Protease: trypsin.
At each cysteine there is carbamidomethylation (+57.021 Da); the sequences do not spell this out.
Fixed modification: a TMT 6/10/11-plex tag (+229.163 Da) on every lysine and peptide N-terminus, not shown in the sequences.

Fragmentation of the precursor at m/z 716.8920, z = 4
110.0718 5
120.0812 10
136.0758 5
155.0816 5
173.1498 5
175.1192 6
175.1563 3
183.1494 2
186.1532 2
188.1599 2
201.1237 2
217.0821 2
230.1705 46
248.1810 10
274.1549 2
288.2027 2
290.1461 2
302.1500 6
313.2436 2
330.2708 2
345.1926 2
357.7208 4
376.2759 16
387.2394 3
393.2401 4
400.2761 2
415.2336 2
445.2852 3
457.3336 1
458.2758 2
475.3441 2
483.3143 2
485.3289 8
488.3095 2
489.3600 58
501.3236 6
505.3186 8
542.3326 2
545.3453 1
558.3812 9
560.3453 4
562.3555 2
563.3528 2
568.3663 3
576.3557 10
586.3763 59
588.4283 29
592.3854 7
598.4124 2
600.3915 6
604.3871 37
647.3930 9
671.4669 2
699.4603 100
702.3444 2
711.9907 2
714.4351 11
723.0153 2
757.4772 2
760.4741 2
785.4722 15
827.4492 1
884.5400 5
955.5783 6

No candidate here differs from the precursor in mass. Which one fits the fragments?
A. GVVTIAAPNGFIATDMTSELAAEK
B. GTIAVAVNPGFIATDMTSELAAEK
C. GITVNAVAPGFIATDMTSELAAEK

Result: C, GITVNAVAPGFIATDMTSELAAEK.

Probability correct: 0.99
Peak labels:
immonium F 120.0812
cleaved tag 230.1705
y1 376.2759
b2 400.2761
b3-H2O 483.3143
b3 501.3236
y2 505.3186
y3 576.3557
b4 600.3915
y4 647.3930
b5 714.4351
a6 757.4772
y5 760.4741
b6 785.4722
b7 884.5400
b8 955.5783